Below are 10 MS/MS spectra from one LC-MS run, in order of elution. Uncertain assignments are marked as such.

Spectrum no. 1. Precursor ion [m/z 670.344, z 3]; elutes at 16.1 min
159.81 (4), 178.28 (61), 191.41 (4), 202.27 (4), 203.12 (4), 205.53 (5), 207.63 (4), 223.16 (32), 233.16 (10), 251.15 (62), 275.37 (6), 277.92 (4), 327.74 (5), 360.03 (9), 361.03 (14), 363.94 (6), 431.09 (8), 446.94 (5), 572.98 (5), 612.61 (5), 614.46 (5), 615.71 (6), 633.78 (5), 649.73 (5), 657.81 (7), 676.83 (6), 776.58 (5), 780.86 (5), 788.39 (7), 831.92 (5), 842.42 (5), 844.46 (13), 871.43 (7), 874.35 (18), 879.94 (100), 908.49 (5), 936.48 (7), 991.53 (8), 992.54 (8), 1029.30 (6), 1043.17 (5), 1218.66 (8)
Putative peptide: HLPAQDEQVFNAIKNER 0.90
Chemical formula: C87H137N27O28
Calculated monoisotopic mass: 2008.0126 Da
Matched peaks: 223.16 = a2+ | 251.15 = b2+ | 844.46 = y7+ | 871.43 = y15-NH3++ | 879.94 = y15++ | 936.48 = y16++ | 991.53 = y8+ | 992.54 = y8+ isotope | 1218.66 = y10+

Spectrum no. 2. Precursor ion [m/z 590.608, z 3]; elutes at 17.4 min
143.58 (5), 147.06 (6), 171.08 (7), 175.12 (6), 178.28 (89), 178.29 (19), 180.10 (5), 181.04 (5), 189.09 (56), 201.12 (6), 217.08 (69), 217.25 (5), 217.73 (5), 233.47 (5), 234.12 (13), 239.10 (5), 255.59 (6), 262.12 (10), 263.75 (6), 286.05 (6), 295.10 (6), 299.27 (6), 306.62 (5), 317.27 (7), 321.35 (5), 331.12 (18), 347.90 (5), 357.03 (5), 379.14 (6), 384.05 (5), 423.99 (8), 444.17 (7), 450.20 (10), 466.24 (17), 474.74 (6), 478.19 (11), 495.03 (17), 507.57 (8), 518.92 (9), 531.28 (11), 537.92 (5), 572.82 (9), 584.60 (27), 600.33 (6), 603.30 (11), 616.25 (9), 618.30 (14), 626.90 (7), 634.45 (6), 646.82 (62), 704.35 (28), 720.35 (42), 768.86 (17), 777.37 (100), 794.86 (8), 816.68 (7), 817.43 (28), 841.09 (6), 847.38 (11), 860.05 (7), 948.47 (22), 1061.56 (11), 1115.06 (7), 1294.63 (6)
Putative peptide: SENFGC[+71.0371]LMITHYQR 0.90
Matched peaks: 143.58 = y2-NH3++ | 175.12 = y1+ | 189.09 = a2+ | 217.08 = b2+ | 234.12 = internal NF-CO | 262.12 = internal NF | 331.12 = b3+ | 379.14 = internal FGC[+71.0371] | 450.20 = a4+ | 466.24 = y3+ | 474.74 = y7++ | 478.19 = b4+ | 531.28 = y8++ | 584.60 = precursor-H2O+++ | 603.30 = y4+ | 618.30 = y9++ | 646.82 = y10++ | 704.35 = y5+ | 720.35 = y11++ | 768.86 = y12-NH3++ | 777.37 = y12++ | 817.43 = y6+ | 948.47 = y7+ | 1061.56 = y8+

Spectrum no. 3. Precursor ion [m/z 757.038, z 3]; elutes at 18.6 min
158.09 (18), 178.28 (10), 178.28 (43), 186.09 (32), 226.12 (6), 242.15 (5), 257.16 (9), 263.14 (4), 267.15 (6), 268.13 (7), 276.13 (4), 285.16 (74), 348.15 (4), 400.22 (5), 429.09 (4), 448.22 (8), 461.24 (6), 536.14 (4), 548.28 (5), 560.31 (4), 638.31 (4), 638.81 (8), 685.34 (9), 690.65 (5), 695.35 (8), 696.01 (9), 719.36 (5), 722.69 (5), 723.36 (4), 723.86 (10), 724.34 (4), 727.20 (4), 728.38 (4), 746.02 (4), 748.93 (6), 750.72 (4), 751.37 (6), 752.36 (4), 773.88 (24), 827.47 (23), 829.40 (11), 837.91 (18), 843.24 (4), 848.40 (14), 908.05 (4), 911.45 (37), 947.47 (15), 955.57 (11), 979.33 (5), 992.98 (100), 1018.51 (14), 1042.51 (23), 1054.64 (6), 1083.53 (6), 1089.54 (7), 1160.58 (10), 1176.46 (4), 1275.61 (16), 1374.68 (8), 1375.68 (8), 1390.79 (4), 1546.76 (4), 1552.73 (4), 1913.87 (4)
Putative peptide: NAVYFQTAVDAAAVYHNASTR 0.99
Chemical formula: C100H149N29O32
Calculated monoisotopic mass: 2268.0923 Da
Matched peaks: 158.09 = a2+ | 186.09 = b2+ | 242.15 = internal AAV | 257.16 = a3+ | 263.14 = internal VY | 267.15 = b3-H2O+ | 268.13 = b3-NH3+ | 276.13 = internal FQ | 285.16 = b3+ | 400.22 = internal QTAV | 448.22 = b4+ | 548.28 = y5+ | 638.31 = y12++ | 685.34 = y6+ | 695.35 = y19+++ | 773.88 = y15++ | 829.40 = y16-NH3++ | 837.91 = y16++ | 848.40 = y7+ | 911.45 = y17++ | 947.47 = y8+ | 992.98 = y18++ | 1018.51 = y9+ | 1042.51 = y19++ | 1089.54 = y10+ | 1160.58 = y11+ | 1275.61 = y12+ | 1374.68 = y13+ | 1375.68 = y13+ isotope | 1546.76 = y15+

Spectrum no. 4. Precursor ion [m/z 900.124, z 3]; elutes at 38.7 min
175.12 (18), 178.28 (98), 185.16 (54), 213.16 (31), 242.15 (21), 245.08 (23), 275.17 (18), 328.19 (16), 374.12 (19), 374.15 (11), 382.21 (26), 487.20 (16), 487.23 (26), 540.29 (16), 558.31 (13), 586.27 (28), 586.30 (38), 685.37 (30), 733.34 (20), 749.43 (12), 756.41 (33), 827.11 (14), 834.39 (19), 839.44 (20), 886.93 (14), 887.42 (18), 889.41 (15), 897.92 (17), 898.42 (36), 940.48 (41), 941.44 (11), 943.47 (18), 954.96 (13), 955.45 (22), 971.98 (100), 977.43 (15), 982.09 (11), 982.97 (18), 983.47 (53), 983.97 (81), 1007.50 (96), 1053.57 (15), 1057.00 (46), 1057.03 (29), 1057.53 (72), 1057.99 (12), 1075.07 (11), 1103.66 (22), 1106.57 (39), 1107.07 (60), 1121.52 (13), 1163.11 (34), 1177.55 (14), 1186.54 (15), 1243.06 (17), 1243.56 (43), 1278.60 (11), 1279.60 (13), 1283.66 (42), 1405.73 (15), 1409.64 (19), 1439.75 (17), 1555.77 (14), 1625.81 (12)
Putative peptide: AGAC[+71.0371]LVVAGLM[+15.9949]ADGVTEITGLEHIDR 0.90
Matched peaks: 175.12 = y1+ | 242.15 = internal AGL | 374.15 = b4+ | 487.23 = b5+ | 540.29 = y4+ | 558.31 = a6+ | 586.30 = b6+ | 685.37 = b7+ | 756.41 = b8+ | 839.44 = y7+ | 886.93 = y16++ | 887.42 = y16++ isotope | 940.48 = y8+ | 943.47 = y17++ | 971.98 = y18++ | 1007.50 = y19++ | 1053.57 = y9+ | 1057.03 = y20++ | 1057.53 = y20++ isotope | 1106.57 = y21++ | 1107.07 = y21++ isotope | 1163.11 = y22++ | 1283.66 = y11+ | 1439.75 = y13+ | 1625.81 = y15+

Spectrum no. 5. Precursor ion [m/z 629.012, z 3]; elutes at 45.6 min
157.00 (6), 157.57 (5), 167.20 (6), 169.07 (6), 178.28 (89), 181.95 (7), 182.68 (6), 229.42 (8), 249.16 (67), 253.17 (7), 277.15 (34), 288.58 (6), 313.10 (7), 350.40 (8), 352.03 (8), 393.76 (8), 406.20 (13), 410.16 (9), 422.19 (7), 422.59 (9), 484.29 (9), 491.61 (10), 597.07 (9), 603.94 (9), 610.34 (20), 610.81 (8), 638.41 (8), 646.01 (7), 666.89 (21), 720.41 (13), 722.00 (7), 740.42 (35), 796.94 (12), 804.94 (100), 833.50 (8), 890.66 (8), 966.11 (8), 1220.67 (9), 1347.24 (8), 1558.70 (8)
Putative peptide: YLEFISDAIIHVLHSK 0.90
Chemical formula: C89H137N21O24
Calculated monoisotopic mass: 1884.0145 Da
Matched peaks: 249.16 = a2+ | 277.15 = b2+ | 406.20 = b3+ | 484.29 = y4+ | 610.34 = y11++ | 666.89 = y12++ | 720.41 = y6+ | 740.42 = y13++ | 804.94 = y14++ | 833.50 = y7+

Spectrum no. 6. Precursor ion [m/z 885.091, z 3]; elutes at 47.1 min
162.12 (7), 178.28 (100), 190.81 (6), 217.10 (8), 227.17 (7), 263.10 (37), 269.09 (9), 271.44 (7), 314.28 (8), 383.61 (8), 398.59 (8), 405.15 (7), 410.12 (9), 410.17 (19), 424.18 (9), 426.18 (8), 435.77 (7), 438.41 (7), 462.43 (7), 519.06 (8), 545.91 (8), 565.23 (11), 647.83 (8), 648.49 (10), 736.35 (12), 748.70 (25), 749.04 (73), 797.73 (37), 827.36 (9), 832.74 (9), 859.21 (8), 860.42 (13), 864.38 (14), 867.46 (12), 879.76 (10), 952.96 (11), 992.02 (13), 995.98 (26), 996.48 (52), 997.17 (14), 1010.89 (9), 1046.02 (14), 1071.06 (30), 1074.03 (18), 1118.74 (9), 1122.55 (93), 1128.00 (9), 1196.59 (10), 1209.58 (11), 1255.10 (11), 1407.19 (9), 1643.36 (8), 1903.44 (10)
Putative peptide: FDFPGVSSVFVSGHNLVAEVC[+71.0371]DEK 0.90
Matched peaks: 263.10 = b2+ | 410.17 = b3+ | 424.18 = y7-NH3++ | 565.23 = y4+ | 736.35 = y13++ | 748.70 = y21+++ | 797.73 = y22+++ | 864.38 = y7+ | 995.98 = y18++ | 996.48 = y18++ isotope | 1074.03 = y20++ | 1122.55 = y21++

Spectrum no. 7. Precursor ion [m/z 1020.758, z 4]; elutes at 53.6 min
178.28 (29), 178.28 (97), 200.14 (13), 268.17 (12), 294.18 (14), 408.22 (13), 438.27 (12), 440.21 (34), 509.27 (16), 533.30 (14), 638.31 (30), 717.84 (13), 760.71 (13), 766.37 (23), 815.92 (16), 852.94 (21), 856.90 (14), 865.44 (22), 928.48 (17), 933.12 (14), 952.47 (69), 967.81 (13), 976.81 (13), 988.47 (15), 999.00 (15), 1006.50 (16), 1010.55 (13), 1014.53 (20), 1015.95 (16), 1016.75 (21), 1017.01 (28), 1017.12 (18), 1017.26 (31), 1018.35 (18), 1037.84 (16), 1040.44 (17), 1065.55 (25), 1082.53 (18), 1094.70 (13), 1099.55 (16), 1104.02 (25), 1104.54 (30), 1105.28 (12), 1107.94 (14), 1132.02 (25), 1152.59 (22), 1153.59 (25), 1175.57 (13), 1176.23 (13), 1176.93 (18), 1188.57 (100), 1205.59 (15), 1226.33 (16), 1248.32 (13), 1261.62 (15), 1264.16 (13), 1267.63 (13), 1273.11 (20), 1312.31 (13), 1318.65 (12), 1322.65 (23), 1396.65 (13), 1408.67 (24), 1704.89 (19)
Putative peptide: DVSRHPLFDTM[Oxidation]FSLQNATEGIPAVGDLSLSVQETNFK 0.90
Chemical formula: C179H279N47O60S
Calculated monoisotopic mass: 4078.9946 Da
Matched peaks: 268.17 = internal GIP | 294.18 = y2+ | 408.22 = y3+ | 440.21 = internal PAVGD | 509.27 = y4+ | 638.31 = y5+ | 766.37 = y6+ | 852.94 = y16++ | 865.44 = y7+ | 952.47 = y8+ | 976.81 = b27+++ | 988.47 = b17++ | 1065.55 = y9+ | 1132.02 = b20++ | 1152.59 = y10+ | 1153.59 = y10+ isotope | 1188.57 = b21++ | 1704.89 = y16+

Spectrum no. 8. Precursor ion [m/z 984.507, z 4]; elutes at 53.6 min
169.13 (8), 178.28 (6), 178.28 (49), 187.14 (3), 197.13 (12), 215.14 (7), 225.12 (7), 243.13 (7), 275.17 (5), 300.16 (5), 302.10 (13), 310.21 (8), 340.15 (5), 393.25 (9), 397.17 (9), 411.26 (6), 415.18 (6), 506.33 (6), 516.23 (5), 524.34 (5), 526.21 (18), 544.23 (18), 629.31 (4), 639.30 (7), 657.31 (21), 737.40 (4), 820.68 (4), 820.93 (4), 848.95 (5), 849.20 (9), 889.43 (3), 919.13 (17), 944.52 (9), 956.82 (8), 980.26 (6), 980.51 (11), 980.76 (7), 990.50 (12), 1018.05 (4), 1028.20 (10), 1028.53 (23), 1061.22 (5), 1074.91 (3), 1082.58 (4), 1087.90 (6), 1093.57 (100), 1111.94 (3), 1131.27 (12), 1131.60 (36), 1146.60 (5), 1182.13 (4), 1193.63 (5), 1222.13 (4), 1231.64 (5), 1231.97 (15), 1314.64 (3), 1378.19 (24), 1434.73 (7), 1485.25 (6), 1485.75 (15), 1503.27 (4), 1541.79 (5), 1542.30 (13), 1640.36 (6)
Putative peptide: ELDGELPVLTLPTDYSRPAVQTFEGDRIAFSLEAGK 0.90
Chemical formula: C176H276N44O58
Calculated monoisotopic mass: 3934.0000 Da
Matched peaks: 169.13 = internal PV-CO | 197.13 = internal PV | 215.14 = a2+ | 225.12 = b2-H2O+ | 243.13 = b2+ | 275.17 = y3+ | 300.16 = internal GEL | 302.10 = internal DGE | 310.21 = internal LPV | 340.15 = b3-H2O+ | 397.17 = b4-H2O+ | 411.26 = internal PVLT | 415.18 = b4+ | 516.23 = a5+ | 524.34 = internal PVLTL | 526.21 = b5-H2O+ | 544.23 = b5+ | 629.31 = a6+ | 639.30 = b6-H2O+ | 657.31 = b6+ | 919.13 = y25+++ | 956.82 = y26+++ | 980.26 = precursor-NH3++++ | 980.51 = precursor-NH3++++ isotope | 980.76 = precursor-NH3++++ 2nd isotope | 990.50 = y27+++ | 1028.20 = y28+++ | 1028.53 = y28+++ isotope | 1061.22 = y29+++ | 1093.57 = y30+++ | 1131.27 = y31+++ | 1131.60 = y31+++ isotope | 1231.64 = y34+++ | 1231.97 = y34+++ isotope | 1378.19 = y25++ | 1434.73 = y26++ | 1485.25 = y27++ | 1485.75 = y27++ isotope | 1541.79 = y28++ | 1542.30 = y28++ isotope

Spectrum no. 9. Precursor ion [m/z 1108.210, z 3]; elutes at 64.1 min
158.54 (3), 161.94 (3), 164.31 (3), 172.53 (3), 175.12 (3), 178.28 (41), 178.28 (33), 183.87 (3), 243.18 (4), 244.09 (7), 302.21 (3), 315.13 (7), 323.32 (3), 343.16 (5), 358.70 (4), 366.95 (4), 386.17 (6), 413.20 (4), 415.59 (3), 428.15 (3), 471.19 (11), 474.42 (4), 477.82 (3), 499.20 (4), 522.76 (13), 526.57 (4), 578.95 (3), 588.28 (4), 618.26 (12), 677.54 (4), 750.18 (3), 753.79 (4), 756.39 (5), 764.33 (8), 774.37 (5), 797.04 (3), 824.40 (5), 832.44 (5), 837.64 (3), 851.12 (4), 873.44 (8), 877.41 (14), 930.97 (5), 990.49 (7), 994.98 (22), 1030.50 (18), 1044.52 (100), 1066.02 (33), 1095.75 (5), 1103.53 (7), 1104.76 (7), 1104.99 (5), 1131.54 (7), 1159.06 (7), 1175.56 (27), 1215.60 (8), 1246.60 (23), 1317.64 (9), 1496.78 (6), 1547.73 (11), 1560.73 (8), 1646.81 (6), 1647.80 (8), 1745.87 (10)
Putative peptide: QFETFQILNEKGEVVNEAAMPDLTDDQLK 0.60
Matched peaks: 244.09 = internal NE | 315.13 = internal NEA | 343.16 = internal VNE | 386.17 = internal NEAA | 522.76 = y9++ | 588.28 = y10++ | 764.33 = b6-NH3+ | 774.37 = b13-NH3++ | 832.44 = y7+ | 873.44 = b15-NH3++ | 877.41 = b7-NH3+ | 990.49 = b8-NH3+ | 994.98 = b17-NH3++ | 1030.50 = b18-NH3++ | 1044.52 = y9+ | 1066.02 = b19-NH3++ | 1131.54 = b20-NH3++ | 1175.56 = y10+ | 1246.60 = y11+ | 1317.64 = y12+ | 1547.73 = b13-NH3+ | 1560.73 = y14+ | 1646.81 = b14-NH3+ | 1647.80 = b14-NH3+ isotope | 1745.87 = b15-NH3+

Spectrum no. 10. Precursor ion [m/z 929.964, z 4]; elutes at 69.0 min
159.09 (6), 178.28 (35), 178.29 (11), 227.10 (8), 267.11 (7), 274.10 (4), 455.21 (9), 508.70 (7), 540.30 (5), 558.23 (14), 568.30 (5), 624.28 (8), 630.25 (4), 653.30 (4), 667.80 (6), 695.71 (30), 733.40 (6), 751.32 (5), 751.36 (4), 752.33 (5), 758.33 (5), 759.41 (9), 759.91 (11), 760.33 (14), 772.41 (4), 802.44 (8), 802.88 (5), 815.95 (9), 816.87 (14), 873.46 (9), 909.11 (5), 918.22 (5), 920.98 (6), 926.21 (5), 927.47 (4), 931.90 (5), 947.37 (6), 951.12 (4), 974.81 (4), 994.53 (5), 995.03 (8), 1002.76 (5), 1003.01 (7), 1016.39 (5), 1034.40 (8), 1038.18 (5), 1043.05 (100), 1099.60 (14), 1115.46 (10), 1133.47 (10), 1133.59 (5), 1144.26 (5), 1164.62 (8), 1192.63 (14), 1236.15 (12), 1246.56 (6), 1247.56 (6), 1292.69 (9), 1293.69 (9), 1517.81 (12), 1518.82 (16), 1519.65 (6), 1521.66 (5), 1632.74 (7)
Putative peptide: EHEAYWMSVLSGELPELDLPLDYARPPVQSFK 0.90
Chemical formula: C171H254N40O51S
Calculated monoisotopic mass: 3715.8232 Da
Matched peaks: 159.09 = imm W | 227.10 = internal PE | 267.11 = b2+ | 274.10 = internal SGE | 455.21 = internal PELD | 508.70 = b8-H2O++ | 558.23 = b9-H2O++ | 568.30 = internal PELDL | 630.25 = b5+ | 695.71 = y18+++ | 733.40 = y19+++ | 751.32 = b13-H2O++ | 759.41 = y13++ | 759.91 = y13++ isotope | 760.33 = b13++ | 802.44 = y7+ | 815.95 = y14++ | 816.87 = b14++ | 873.46 = y15++ | 947.37 = b7+ | 994.53 = y17++ | 995.03 = y17++ isotope | 1016.39 = b8-H2O+ | 1034.40 = b8+ | 1043.05 = y18++ | 1099.60 = y19++ | 1115.46 = b9-H2O+ | 1133.47 = b9+ | 1236.15 = y22++ | 1246.56 = b10+ | 1247.56 = b10+ isotope | 1292.69 = y23++ | 1517.81 = y13+ | 1518.82 = y13+ isotope | 1519.65 = b13+ | 1632.74 = b14+

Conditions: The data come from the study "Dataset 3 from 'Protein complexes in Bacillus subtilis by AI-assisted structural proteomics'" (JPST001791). Taxon: Bacillus subtilis subsp. subtilis str. 168. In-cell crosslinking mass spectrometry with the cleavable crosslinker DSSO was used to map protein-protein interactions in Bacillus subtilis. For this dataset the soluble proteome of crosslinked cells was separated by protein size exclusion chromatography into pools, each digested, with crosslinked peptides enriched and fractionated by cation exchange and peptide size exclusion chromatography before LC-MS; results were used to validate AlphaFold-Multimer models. Recorded for this sample: strain: 168; material: cells, soluble proteome; treatment: in-cell crosslinking with DSSO; extract: crosslinked peptides enriched by cation exchange and size exclusion chromatography. Peptides were produced with trypsin as the protease. MS instrument: Orbitrap Fusion Lumos.